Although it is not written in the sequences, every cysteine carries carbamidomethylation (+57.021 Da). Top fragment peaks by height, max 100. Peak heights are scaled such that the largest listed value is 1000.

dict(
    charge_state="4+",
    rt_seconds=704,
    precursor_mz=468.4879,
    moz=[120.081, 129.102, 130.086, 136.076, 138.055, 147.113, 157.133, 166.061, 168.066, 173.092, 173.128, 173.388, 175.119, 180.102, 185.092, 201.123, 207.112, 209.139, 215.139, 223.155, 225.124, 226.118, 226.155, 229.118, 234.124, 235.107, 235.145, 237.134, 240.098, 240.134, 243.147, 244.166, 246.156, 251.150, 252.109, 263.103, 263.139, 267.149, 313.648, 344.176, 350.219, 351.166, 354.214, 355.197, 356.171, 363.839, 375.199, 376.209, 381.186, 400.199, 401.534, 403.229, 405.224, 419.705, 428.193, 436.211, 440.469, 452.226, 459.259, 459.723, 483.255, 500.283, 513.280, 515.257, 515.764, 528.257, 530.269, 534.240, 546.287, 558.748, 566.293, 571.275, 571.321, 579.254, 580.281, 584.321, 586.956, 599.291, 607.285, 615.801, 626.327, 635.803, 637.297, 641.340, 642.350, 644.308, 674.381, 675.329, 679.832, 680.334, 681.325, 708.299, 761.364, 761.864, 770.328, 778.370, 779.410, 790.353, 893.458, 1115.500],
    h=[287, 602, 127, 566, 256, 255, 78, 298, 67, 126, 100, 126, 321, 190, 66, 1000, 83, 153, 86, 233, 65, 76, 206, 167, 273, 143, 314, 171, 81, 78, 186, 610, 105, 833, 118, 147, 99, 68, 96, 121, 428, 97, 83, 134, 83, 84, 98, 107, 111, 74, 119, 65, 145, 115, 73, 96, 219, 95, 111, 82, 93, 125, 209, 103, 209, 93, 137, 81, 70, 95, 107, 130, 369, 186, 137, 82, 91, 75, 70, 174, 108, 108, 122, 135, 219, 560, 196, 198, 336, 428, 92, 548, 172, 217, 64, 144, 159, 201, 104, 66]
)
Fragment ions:
251.15,b2
244.17,y2
129.10,y1-H2O
136.08,imm. Y
644.31,y12^2
350.22,b3
680.33,y13^2 isotope
571.32,y5
679.83,y13^2
147.11,y1
223.16,a2
642.35,y6
761.86,y14^2 isotope
513.28,b4
515.76,y9^2
226.16,y2-H2O
615.80,y11^2
761.36,y14^2
779.41,y7
580.28,y10^2
641.34,b6
355.20,y3-NH3
571.28,y10-H2O^2
130.09,y1-NH3
500.28,y4
344.18,y9^3
381.19,y14^4
635.80,y12-NH3^2
893.46,y8
483.26,y4-NH3
354.21,y3-H2O
584.32,b5
400.20,internal-HVY
607.29,y11-NH3^2
Proposed peptide: LHVYAGAEHNHAAQQPK [confident, 99%]
Mods: none | Calculated monoisotopic mass: 1869.9234 Da | Precursor error: -0.5 ppm | Bonds covered: 14 of 16 | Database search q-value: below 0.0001 | Measured neutral mass: 1869.922 Da

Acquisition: The sample: organism: human gut microbiota; material: fecal microbes (stool). Protease: trypsin. The spectra come from Orbitrap Fusion, and fragmentation was by HCD.